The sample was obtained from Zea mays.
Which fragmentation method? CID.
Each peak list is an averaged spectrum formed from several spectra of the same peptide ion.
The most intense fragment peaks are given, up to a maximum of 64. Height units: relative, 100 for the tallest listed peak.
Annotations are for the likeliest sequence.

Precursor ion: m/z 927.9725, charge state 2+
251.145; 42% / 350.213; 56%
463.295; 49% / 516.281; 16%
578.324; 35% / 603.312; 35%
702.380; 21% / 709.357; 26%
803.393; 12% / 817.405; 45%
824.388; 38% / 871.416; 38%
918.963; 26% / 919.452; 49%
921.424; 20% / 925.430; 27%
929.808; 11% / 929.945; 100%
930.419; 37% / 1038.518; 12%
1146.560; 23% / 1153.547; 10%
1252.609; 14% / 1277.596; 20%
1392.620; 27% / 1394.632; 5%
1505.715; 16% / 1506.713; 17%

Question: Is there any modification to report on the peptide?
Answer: Modifications to report: none.

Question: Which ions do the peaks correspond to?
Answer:
- 251.145: b2
- 350.213: b3
- 463.295: b4
- 516.281: y4
- 578.324: b5
- 603.312: y5
- 702.380: y6
- 709.357: b6
- 817.405: y7
- 824.388: b7
- 871.416: y15++
- 918.963: prec-H2O++
- 919.452: prec-NH3++
- 925.430: b8
- 1038.518: b9
- 1146.560: y10
- 1153.547: b10
- 1252.609: b11
- 1277.596: y11
- 1392.620: y12
- 1505.715: y13
- 1506.713: y13 isotope

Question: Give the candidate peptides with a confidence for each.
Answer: LHVIDMDTIDVSNLNR
Certainty: confident, 99%
Lower-ranked matches: none found

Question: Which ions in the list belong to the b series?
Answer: b2, b3, b4, b5, b6, b7, b8, b9, b10 and b11.

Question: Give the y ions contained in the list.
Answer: y4, y5, y6, y7, y10, y11, y12, y13 and y15.

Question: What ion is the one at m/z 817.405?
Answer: The ion observed at m/z 817.405 is y7. It represents the last 7 residues (DVSNLNR), charge 1+.